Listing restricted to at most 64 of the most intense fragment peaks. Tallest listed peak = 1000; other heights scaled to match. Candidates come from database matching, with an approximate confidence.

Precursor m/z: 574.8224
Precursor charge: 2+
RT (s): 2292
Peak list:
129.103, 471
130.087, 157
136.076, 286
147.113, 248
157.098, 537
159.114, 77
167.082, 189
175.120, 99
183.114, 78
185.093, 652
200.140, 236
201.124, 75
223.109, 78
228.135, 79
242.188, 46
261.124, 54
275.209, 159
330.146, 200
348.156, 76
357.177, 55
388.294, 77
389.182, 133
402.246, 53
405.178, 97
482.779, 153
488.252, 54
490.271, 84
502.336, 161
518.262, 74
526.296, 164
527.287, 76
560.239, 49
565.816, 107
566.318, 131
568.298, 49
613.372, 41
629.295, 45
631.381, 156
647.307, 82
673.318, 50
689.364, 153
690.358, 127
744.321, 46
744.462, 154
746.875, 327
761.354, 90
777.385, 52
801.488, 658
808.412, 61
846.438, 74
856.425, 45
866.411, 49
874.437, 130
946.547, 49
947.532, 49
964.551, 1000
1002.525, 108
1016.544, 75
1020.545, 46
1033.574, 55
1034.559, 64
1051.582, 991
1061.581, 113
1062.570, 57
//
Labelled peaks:
129.10  y1-H2O
130.09  y1-NH3
136.08  Imm-Y
147.11  y1
157.10  a2
167.08  b2-H2O
185.09  b2
200.14  int(NL-CO)
228.14  int(NL)
242.19  int(LK)
275.21  y2
330.15  b3-H2O
348.16  b3
357.18  int(LEN)
388.29  y3
405.18  b4
482.78  y8++
490.27  a5
502.34  y4
518.26  b5
526.30  y9++
565.82  parent-H2O++
566.32  parent-H2O++ iso1
613.37  y5-H2O
629.30  b6-H2O
631.38  y5
647.31  b6
744.32  b7-NH3
744.46  y6
761.35  b7
801.49  y7
846.44  a8
856.43  b8-H2O
874.44  b8
946.55  y8-H2O
947.53  y8-NH3
964.55  y8
1002.53  b9
1033.57  y9-H2O
1034.56  y9-NH3
1051.58  y9
Candidate sequences:
1) PSYGLENLKK	secure, 99%
PTMs: none; Theoretical neutral mass: 1147.6237 Da; Intensity explained: 81%; Bond coverage: 9 of 9; From protein: Follicle-stimulating hormone receptor (FSHR, P23945); Protein positions: 234-243; Order not shown by the fragments: none

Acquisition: The sample originates from Homo sapiens. Spectra were acquired by HCD fragmentation.